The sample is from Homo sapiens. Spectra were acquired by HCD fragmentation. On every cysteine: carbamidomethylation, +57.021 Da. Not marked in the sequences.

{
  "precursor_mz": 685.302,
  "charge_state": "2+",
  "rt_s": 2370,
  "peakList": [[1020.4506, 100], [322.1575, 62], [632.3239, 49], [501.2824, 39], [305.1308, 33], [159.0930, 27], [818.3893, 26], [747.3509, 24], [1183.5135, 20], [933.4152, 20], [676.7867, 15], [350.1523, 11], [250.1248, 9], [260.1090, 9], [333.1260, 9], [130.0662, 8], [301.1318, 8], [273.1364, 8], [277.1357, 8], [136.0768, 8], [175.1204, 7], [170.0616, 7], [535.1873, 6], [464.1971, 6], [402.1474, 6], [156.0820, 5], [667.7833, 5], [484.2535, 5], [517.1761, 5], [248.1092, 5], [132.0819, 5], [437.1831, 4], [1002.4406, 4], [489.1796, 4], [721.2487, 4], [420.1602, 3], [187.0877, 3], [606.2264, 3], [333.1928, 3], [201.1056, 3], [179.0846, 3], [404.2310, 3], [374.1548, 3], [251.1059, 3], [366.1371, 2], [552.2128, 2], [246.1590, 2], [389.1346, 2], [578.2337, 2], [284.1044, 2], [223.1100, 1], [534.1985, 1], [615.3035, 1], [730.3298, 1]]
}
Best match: WYSDADMPASAR
Estimated probability: 0.99
Alternatives: none in contention
PTMs: none; Molecular formula: C59H84N16O20S; Calculated mass: 1368.5769 Da; Explained intensity: 72%; Backbone bonds with an ion: 11 of 11; Protein match: Intestinal-type alkaline phosphatase (ALPI, P09923); Location: 187-198; Species: Homo sapiens
What each peak is:
y1 +R	175.1204
y2 +A	246.1590
y3 +S	333.1928
y4 +A	404.2310
y5 +P	501.2824
y6 +M	632.3239
y7 +D	747.3509
y8 +A	818.3893
y9 +D	933.4152
y10 +S	1020.4506
y11 +Y	1183.5135
b2 +WY	350.1523
b3 +S	437.1831
b4 +D	552.2128
y5-NH3	484.2535
y7-NH3	730.3298
y10-H2O	1002.4406
b4-H2O	534.1985
a2	322.1575
precursor-NH3²⁺	676.7867
int. YS-CO	223.1100
int. YS	251.1059
int. SDAD	389.1346
imm(Y)	136.0768
imm(W)	159.0930